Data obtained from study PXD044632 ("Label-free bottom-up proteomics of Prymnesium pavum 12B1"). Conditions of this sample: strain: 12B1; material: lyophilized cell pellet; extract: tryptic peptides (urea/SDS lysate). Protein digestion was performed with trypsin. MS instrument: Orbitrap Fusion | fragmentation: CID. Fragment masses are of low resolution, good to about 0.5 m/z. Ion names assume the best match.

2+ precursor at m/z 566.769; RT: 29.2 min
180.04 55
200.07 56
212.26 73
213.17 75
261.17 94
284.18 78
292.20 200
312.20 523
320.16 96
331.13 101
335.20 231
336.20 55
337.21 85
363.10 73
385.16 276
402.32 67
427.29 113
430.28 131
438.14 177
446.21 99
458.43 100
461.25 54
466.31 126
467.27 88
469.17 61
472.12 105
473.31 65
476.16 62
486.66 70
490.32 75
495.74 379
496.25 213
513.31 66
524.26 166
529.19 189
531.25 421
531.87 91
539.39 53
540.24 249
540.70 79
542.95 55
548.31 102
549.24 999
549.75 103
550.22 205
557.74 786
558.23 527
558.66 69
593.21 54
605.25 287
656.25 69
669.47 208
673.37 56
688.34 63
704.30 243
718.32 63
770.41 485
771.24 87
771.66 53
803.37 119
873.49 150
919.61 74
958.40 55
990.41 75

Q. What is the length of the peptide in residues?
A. Length: 10 residues.

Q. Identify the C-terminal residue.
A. R = arginine.

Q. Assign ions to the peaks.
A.
y2 +HR: 312.20
y3 +D: 427.29
y4 +L: 540.24
y5 +E: 669.47
y6 +T: 770.41
y8 +GY: 990.41
y8²⁺: 495.74
y9²⁺ +A: 531.25
b3 +AAG: 200.07
b4 +Y: 363.10
b6 +TE: 593.21
b9 +LDH: 958.40
b5-H2O: 446.21
b7-H2O: 688.34
b8-H2O: 803.37
a4 or y5²⁺: 335.20
prec-H2O²⁺: 557.74
y6+i: 771.24

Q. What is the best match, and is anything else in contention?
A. AAGYTELDHR (confident)